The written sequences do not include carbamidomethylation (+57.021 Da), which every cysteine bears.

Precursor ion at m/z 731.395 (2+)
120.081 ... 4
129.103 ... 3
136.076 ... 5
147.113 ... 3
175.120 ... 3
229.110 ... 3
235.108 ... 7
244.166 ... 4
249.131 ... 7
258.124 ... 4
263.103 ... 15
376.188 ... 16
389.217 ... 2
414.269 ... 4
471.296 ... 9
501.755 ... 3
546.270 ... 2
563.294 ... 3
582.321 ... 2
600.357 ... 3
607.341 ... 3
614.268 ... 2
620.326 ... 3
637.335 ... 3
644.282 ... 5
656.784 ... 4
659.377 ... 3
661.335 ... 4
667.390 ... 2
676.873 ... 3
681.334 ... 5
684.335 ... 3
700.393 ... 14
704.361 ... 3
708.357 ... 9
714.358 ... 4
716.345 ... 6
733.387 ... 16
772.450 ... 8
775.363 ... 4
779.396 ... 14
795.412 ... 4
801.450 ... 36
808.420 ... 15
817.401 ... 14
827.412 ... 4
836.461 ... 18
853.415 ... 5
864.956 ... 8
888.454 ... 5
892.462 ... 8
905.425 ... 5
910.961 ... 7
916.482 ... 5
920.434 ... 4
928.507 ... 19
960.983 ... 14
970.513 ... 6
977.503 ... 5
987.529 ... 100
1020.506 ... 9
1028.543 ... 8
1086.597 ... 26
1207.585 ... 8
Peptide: DFLVWTTQGPAVK (0.99)
Monoisotopic mass: 1460.7664 Da
Intensity explained: 41%
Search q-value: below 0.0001
Protein's organism: Toxoplasma gondii
Precursor neutral mass: 1460.775 Da
Order taken from the database: D1-F2, T6-Q8, P10-V12
What each peak is:
- y(1), 147.113
- y(4), 414.269
- y(5), 471.296
- y(8), 801.450
- y(9), 987.529
- y(10), 1086.597
- b(2), 263.103
- b(3), 376.188
- b(5), 661.335
- y(1)-H2O, 129.103
- y(6)-NH3, 582.321
- a(2), 235.108
- imm(F), 120.081

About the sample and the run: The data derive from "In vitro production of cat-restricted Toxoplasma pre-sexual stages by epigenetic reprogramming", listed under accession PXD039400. The study covers Homo sapiens and Toxoplasma gondii RH. Recorded for this sample: strain: RH AP2XII-1 mAID / AP2XI-2 mAID; material: infected human foreskin fibroblast cells; genotype: AP2XII-1 and AP2XI-2 conditional double knockdown (auxin-inducible degron); treatment: indole-3-acetic acid (AP2 depletion); time: 48 h; medium: DMEM with 10% fetal bovine serum. Proteolysis was carried out with trypsin. Instrument used: Q Exactive HF.